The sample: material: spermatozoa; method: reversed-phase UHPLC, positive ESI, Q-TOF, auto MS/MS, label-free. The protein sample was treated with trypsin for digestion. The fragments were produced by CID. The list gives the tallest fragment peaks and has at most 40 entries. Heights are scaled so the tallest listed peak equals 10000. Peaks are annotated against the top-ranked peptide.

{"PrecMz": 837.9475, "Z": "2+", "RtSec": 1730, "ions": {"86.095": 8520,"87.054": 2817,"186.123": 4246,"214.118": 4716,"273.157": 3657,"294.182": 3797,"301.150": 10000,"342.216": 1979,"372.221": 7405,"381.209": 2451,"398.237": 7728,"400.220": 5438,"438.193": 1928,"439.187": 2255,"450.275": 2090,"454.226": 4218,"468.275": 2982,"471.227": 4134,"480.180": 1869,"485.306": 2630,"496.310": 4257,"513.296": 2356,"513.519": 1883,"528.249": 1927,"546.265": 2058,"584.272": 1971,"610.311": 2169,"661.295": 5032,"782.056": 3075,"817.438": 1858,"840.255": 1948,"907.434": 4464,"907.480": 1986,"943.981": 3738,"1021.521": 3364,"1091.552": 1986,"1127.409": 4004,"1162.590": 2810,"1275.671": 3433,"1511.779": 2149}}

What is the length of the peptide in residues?
Length: 15 residues.

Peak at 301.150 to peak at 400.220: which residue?
The two peaks differ by 99.070; this matches valine (V), residue mass 99.068.

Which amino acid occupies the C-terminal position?
K, lysine.

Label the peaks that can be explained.
- y2, 294.18
- y4, 546.27
- y5, 661.30
- y7, 907.43
- y7 2+, 454.23
- y9, 1091.55
- y10, 1162.59
- y11, 1275.67
- b3, 301.15
- b4, 400.22
- b5, 513.30
- y4-H2O, 528.25
- a3, 273.16
- a4, 372.22
- a5, 485.31
- int VN-CO, 186.12
- int VN, 214.12
- int NVLA, 398.24
- L/I immonium, 86.10

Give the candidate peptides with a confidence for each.
SVNVLAAIVFDHDFK
Confidence: 99%

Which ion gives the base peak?
mz=301.150; ion=b3; description=the first 3 residues (SVN), charge 1+

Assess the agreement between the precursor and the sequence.
The calculated m/z is 837.9461, so the error is +1.6 ppm.

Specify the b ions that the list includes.
b3, b4 and b5.